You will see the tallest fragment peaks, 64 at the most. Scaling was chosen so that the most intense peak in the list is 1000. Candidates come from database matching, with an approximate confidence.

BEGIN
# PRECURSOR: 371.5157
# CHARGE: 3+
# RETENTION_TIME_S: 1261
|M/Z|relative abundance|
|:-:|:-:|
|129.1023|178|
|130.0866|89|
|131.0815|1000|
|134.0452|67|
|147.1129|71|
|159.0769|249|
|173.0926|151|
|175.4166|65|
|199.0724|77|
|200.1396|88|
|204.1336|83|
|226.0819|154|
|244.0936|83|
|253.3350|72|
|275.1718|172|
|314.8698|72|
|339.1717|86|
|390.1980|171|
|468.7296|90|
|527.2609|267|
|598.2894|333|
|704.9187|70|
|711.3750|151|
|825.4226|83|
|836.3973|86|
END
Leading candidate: SAENLAHDAGK, probability 99%
Chemical formula: C45H73N15O18 | Monoisotopic mass: 1111.5258 Da | Share of listed intensity explained: 79% | Backbone bonds with an ion: 9 of 10 | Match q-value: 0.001 | Protein match: Uncharacterized protein (BV898_03091, A0A1W0X6C5) | Location: 75-85 | Species: Hypsibius exemplaris | Measured neutral mass: 1111.525 Da | Order not fixed by the main ion series: S1-A2
Marked peaks: [(147.1129, "y1 +K"), (204.1336, "y2 +G"), (275.1718, "y3 +A"), (390.1980, "y4 +D"), (527.2609, "y5 +H"), (598.2894, "y6 +A"), (711.3750, "y7 +L"), (825.4226, "y8 +N"), (159.0769, "b2 +SA"), (129.1023, "y1-18"), (130.0866, "y1-17"), (468.7296, "y9-18^2"), (131.0815, "a2"), (226.0819, "int(EN-18)"), (244.0936, "int(EN)")]

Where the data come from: Species in the dataset: Ramazzottius varieornatus and Hypsibius exemplaris. Conditions of this sample: material: storage cells; treatment: starved 48 h. The sample was digested using trypsin. The measurements used Orbitrap Exploris 480 as the mass spectrometer and HCD for fragmentation.